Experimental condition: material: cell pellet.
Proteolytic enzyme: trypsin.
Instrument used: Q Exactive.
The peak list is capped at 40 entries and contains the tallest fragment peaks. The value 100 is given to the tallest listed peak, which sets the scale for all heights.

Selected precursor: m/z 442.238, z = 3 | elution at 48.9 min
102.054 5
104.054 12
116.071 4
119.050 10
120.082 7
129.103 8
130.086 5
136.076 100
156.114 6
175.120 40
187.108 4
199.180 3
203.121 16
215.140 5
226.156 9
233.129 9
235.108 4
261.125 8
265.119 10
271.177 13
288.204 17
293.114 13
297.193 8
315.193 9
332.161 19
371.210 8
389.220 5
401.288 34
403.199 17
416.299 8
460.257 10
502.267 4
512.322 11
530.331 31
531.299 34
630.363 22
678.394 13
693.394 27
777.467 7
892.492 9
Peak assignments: imm. M at 104.054 | imm. F at 120.082 | y1 at 175.120 | a2 at 203.121 | y2-NH3 at 271.177 | y2 at 288.204 | b3 at 332.161 | y3 at 416.299 | y5 at 678.394 | y6 at 777.467 | y7 at 892.492
Leading candidate: MVTTDVFDKLR
Certainty: 99%
Modified residues: none | Calculated monoisotopic mass: 1323.6857 Da | Backbone bonds with an ion: 7 of 10 | Order taken from the database: M1-T3, F7-D8
Another precursor seems to contribute: KPYAAVYEILR, charge 3, m/z 441.59; its peaks: b2 at 226.156 | b3 at 389.220 | y3 at 401.288 | b4 at 460.257 | y4 at 530.331 | b6 at 630.363 | y5 at 693.394